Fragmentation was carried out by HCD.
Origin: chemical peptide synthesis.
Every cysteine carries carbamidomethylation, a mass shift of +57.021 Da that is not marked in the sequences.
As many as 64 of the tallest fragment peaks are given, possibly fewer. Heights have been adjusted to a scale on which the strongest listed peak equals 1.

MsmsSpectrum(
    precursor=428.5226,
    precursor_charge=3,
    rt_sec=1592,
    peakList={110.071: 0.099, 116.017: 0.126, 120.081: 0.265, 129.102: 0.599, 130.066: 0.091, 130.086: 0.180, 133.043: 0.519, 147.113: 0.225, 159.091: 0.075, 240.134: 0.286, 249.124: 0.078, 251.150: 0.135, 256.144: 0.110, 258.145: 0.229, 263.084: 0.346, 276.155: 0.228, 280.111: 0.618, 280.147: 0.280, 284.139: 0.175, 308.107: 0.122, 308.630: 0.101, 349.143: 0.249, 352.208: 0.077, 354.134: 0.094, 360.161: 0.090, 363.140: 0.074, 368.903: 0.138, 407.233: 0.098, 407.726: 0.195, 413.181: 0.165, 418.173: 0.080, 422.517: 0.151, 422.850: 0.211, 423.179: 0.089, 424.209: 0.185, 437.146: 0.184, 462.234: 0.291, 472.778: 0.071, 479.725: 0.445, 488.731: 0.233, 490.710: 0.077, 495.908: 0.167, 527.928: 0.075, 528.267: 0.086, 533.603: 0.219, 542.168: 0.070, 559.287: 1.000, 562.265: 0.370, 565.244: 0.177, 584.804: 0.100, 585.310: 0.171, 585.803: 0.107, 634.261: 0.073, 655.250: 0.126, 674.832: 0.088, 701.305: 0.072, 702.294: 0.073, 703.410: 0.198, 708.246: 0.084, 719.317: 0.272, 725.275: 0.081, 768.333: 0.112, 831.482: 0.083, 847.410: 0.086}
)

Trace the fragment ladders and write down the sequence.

For the precursor at m/z 428.5226 in charge state 3+, the neutral mass is 1282.546 Da.

Start at 19.018 (water plus a proton) and follow the y series from the C-terminus:
y1 147.113: +128.095 = K
y2 276.155: +129.042 = E
y3 462.234: +186.079 = W
y4 559.287: +97.053 = P
y5 719.317: +160.030 = C(+57.02)
y6 847.410: +128.093 = K
How far from the last y ion to MH+? 436.14 = a gap of unknown composition

Here is the b series, read from the N-terminus and starting from a proton (1.007):
b2 308.107: +307.100 = possibly C(+57.02) + F
b3 437.146: +129.039 = E
b4 565.244: +128.098 = K
b5 725.275: +160.031 = C(+57.02)

These singly charged ions give only part of the sequence: [307.100 Da]EKCPWEK.

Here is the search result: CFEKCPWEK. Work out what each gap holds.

Gap 307.100 -> C[+57.0215]F (307.099)
Its calculated mass is 1282.547 Da, and the precursor gives 1282.546.

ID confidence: 99%
Fragment ions: 120.081 is immonium F, 129.102 is y1-18, 130.066 is y2-17^2, 130.086 is y1-17, 133.043 is a1, 147.113 is y1, 159.091 is immonium W, 256.144 is internal-PW-28, 258.145 is y2-18, 276.155 is y2, 280.111 is a2, 280.147 is y4^2, 284.139 is internal-PW, 308.107 is b2, 354.134 is b5-18^2, 360.161 is y5^2, 363.140 is b5^2, 413.181 is internal-PWE, 418.173 is internal-EKC, 422.517 is parent-18^3, 422.850 is parent-17^3, 424.209 is y6^2, 437.146 is b3, 462.234 is y3, 479.725 is y7-18^2, 488.731 is y7^2, 559.287 is y4, 562.265 is y8^2, 565.244 is b4, 701.305 is y5-18, 702.294 is y5-17, 708.246 is b5-17, 719.317 is y5, 725.275 is b5, 847.410 is y6